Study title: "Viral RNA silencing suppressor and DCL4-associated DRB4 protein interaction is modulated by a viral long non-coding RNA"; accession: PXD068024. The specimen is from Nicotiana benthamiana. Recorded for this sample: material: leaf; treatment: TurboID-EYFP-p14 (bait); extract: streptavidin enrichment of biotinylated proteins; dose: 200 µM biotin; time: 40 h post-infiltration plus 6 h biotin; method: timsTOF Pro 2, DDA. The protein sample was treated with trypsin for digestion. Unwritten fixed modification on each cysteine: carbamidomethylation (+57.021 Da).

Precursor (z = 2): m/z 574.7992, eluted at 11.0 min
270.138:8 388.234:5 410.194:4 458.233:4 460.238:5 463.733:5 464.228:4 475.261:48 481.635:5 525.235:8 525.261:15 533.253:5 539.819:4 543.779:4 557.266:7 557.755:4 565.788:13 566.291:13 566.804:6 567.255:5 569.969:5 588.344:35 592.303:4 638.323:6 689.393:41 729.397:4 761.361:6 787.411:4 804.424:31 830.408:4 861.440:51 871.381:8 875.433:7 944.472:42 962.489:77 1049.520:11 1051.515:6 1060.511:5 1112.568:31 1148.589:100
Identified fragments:
  388.234 y3
  475.261 y4
  588.344 y5
  689.393 y6
  804.424 y7
  861.440 y8
  962.489 y9
  1049.520 y10
  525.261 y10++
  761.361 b8
  458.233 y4-NH3
  944.472 y9-H2O
  565.788 precursor-H2O++
  1148.589 precursor
  566.291 precursor-H2O++ isotope
Possible identities:
1. VSTGDTISVNR 0.99
Mass error: +0.5 ppm | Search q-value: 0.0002 | Order taken from the database: V9-R11